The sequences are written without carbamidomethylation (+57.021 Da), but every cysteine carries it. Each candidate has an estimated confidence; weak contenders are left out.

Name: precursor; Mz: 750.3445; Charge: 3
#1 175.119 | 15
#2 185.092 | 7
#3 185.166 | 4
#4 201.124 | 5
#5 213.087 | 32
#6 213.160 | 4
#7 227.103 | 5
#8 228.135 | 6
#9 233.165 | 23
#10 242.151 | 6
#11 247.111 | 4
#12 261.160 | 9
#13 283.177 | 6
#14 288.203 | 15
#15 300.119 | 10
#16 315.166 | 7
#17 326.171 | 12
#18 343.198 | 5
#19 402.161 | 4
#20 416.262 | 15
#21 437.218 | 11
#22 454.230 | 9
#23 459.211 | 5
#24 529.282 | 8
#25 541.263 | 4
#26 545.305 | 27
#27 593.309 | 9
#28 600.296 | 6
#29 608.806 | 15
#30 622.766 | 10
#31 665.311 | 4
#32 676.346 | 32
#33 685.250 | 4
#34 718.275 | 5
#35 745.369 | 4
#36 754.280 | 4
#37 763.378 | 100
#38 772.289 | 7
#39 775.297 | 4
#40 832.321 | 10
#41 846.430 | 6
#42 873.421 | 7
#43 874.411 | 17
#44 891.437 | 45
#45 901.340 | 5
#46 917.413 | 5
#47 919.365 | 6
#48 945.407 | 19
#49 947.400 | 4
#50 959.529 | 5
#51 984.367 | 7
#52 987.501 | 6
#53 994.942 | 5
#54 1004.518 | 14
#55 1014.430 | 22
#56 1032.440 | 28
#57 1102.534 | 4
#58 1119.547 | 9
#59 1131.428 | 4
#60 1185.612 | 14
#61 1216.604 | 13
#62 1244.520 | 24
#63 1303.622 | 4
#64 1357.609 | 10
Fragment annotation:
- y1, 175.119
- y2, 288.203
- y3, 416.262
- y4, 545.305
- y5, 676.346
- y6, 763.378
- y7, 891.437
- y8, 1004.518
- y9, 1119.547
- y10, 1216.604
- y10^2, 608.806
- y11, 1303.622
- b2, 261.160
- b5, 718.275
- b6, 775.297
- b7, 832.321
- b8, 945.407
- b9, 1032.440
- b11, 1244.520
- b11^2, 622.766
- b12, 1357.609
- y6-H2O, 745.369
- y7-H2O, 873.421
- y7-NH3, 874.411
- y7-H2O^2, 437.218
- y8-NH3, 987.501
- y10-NH3^2, 600.296
- b9-H2O, 1014.430
- a2, 233.165
- a8, 917.413
- internal SP, 185.092
- internal LS, 201.124
- internal PD, 213.087
- internal GGL, 228.135
- internal LQ, 242.151
- internal SPD, 300.119
- internal GGLS, 315.166
- internal PDL, 326.171
- internal PDLQ, 454.230
- internal PDLQS, 541.263
Putative IDs:
1. IFCCHGGLSPDLQSMEQIR via the M+1 peak (0.90)
Elemental formula: C94H150N28O30S3 | Explained intensity: 83% | Cleavages seen: 15 of 18 | Stretches of unproven order: I1-F2, C3-H5

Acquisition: Species sampled: Mus musculus. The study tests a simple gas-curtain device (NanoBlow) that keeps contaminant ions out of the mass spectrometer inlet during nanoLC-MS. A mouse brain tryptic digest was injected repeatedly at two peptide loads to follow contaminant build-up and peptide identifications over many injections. Sample details: material: brain tryptic digest; dose: 100 ng peptide injected. The proteins were cleaved with trypsin. The peptide ions were fragmented by HCD; the mass spectrometer was Q Exactive.